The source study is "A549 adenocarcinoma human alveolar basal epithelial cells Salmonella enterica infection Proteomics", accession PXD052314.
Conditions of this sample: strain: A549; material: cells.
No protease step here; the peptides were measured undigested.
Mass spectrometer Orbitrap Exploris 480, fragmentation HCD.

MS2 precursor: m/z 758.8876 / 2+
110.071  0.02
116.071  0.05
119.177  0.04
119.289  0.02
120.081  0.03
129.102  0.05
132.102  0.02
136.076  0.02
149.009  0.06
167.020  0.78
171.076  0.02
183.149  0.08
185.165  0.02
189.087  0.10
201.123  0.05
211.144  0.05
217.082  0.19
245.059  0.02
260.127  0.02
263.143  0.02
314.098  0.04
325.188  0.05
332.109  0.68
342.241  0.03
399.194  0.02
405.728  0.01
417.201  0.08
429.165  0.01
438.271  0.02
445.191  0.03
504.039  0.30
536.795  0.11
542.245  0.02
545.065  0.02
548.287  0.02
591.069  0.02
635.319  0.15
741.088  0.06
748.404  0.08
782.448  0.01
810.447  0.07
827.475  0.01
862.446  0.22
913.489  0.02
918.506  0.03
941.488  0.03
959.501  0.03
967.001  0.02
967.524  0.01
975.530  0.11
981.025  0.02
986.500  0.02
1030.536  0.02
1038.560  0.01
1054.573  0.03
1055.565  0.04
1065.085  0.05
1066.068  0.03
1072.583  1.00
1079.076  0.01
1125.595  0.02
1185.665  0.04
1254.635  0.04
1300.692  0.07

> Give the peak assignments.
132.102 = y1 | 263.143 = y2 | 548.287 = y4 | 635.319 = y5 | 748.404 = y6 | 862.446 = y7 | 975.530 = y8 | 1072.583 = y9 | 536.795 = y9^2 | 1185.665 = y10 | 1300.692 = y11 | 217.082 = b2 | 332.109 = b3 | 445.191 = b4 | 542.245 = b5 | 1125.595 = b10 | 1254.635 = b11 | 1054.573 = y9-H2O | 1055.565 = y9-NH3 | 314.098 = b3-H2O | 189.087 = a2 | 417.201 = a4 | 183.149 = int LP-CO | 201.123 = int IS | 211.144 = int LP | 325.188 = int PLN | 438.271 = int LPLN

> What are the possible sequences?
SEDLPLNISREML
Certainty: 0.99

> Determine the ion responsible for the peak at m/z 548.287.
The peak at m/z 548.287 is assigned to y4, which represents the last 4 residues (REML), charge 1+.

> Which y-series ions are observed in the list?
y1, y2, y4, y5, y6, y7, y8, y9, y10 and y11.